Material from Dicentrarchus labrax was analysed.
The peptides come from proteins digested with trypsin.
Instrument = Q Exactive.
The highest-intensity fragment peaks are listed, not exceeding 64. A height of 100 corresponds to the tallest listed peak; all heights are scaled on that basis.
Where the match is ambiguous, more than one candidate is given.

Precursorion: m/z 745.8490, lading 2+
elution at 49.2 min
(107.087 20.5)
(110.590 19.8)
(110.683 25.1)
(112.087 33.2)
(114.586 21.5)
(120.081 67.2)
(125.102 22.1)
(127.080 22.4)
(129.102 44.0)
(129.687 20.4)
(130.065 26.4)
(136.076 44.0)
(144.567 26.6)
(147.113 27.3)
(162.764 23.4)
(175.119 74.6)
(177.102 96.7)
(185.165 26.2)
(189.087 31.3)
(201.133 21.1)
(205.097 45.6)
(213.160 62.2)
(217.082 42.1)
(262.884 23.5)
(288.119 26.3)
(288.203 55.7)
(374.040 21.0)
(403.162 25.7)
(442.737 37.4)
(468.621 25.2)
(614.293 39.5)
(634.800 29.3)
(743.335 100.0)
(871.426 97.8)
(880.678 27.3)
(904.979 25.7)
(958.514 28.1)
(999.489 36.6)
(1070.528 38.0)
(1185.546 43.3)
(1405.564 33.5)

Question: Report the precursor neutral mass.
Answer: 1489.683 Da, which is the difference m/z − 1.00728 multiplied by 2.

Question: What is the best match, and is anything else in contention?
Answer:
  GFTDAQKEEYFR (confidence 99%)

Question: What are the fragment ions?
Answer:
ion	m/z
y(5)	743.335
y(6)	871.426
a(2)	177.102
y(1)	175.119
F immonium	120.081
b(2)	205.097
Y immonium	136.076
y(9)	1185.546
internal TD	217.082
y(4)	614.293
y(8)	1070.528
y(7)	999.489
R-NH3 immonium	112.087
internal TD-CO	189.087
y(10)-H2O++	634.800
internal TDA	288.119
b(4)-H2O	403.162

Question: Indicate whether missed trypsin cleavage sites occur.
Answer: The chain stayed uncut after K7, which makes 1.

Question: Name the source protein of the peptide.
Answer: NACHT, LRR and PYD domains-containing protein 12 (A0A8P4JYE6), residues 185 to 196; it is shared, with other genes numbering 104.

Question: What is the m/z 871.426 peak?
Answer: Ion: y(6). m/z: 871.426. Corresponds to the last 6 residues (KEEYFR), charge 1+.